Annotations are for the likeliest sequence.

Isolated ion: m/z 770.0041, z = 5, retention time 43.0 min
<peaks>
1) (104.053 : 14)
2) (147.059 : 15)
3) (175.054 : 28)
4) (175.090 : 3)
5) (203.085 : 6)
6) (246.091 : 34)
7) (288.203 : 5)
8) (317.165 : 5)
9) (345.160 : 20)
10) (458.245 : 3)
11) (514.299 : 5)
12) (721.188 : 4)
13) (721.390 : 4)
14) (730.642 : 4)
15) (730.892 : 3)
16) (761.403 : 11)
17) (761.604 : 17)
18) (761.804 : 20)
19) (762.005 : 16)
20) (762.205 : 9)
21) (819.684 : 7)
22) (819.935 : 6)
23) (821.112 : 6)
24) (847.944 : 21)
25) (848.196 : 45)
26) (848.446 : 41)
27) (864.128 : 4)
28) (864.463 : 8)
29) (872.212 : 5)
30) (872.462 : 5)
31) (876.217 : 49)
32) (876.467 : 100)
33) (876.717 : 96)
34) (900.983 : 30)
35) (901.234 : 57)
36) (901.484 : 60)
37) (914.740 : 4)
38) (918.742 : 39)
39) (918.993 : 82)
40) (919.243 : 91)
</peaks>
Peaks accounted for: 246.09 b2, 175.05 b1, 345.16 b3, 147.06 a1, 104.05 M immonium, 864.46 y22+++ iso1, 821.11 y21+++, 288.20 y2, 317.17 a3, 514.30 y4, 864.13 y22+++, 458.25 b4
Best match: (carb)-MAVLNEQVKEAEGSSAEYKKEIEELKELLPEIR 90%
Molecular formula: C167H277N43O58S
Calculated mass: 3844.9768 Da
Protein match: Nuclear autoantigenic sperm protein (NASP, P49321)

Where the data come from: The origin of the sample is Homo sapiens. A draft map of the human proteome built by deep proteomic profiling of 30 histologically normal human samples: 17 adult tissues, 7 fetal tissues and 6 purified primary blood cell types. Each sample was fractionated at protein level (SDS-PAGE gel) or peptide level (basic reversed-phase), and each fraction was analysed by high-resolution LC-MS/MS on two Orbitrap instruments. Proteolysis: trypsin. Fragmented using HCD.